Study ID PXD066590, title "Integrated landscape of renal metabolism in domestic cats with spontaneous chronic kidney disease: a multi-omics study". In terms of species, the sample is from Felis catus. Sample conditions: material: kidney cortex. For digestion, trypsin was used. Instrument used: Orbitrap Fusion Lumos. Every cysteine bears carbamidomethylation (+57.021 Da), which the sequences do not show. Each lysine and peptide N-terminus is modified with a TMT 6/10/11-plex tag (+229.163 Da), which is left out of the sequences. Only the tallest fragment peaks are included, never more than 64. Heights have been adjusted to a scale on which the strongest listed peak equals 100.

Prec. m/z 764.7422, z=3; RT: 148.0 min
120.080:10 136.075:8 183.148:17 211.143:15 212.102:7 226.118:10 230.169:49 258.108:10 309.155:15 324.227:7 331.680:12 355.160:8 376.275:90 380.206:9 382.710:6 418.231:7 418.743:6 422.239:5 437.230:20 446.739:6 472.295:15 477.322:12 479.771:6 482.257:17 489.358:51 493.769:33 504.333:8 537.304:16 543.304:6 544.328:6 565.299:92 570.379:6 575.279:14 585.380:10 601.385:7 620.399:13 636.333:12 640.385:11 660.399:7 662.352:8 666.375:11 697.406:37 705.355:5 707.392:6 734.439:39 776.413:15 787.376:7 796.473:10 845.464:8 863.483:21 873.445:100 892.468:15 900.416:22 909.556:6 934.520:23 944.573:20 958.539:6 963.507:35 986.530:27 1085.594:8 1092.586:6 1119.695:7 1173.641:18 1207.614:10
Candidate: MGFPPNIVDSAAENMIK
Probability: 0.99
Elemental formula: C96[13C]8H168N22[15N]2O29S2; Calculated mass: 2291.2060 Da; Bond coverage: 13 of 16; Source protein: Succinate--CoA ligase [ADP-forming] subunit beta, mitochondrial (SUCLA2, A0ABI7ZC75); Residues: 230-246; Organism: Felis catus
Fragment ions:
120.080 10 imm. F
136.075 8 unassigned
183.148 17 unassigned
211.143 15 unassigned
212.102 7 int. PN
226.118 10 unassigned
230.169 49 tag ion
258.108 10 unassigned
309.155 15 int. PPN
324.227 7 unassigned
331.680 12 unassigned
355.160 8 unassigned
376.275 90 y1
380.206 9 unassigned
382.710 6 unassigned
418.231 7 b2
418.743 6 unassigned
422.239 5 int. PPNI
437.230 20 unassigned
446.739 6 unassigned
472.295 15 unassigned
477.322 12 unassigned
479.771 6 unassigned
482.257 17 unassigned
489.358 51 y2
493.769 33 unassigned
504.333 8 unassigned
537.304 16 a3
543.304 6 unassigned
544.328 6 unassigned
565.299 92 b3
570.379 6 unassigned
575.279 14 unassigned
585.380 10 unassigned
601.385 7 unassigned
620.399 13 y3
636.333 12 int. PPNIVD
640.385 11 unassigned
660.399 7 unassigned
662.352 8 b4
666.375 11 unassigned
697.406 37 unassigned
705.355 5 unassigned
707.392 6 unassigned
734.439 39 y4
776.413 15 unassigned
787.376 7 unassigned
796.473 10 unassigned
845.464 8 unassigned
863.483 21 y5
873.445 100 b6
892.468 15 unassigned
900.416 22 unassigned
909.556 6 unassigned
934.520 23 y6
944.573 20 unassigned
958.539 6 a7
963.507 35 unassigned
986.530 27 b7
1085.594 8 b8
1092.586 6 y8
1119.695 7 unassigned
1173.641 18 unassigned
1207.614 10 y9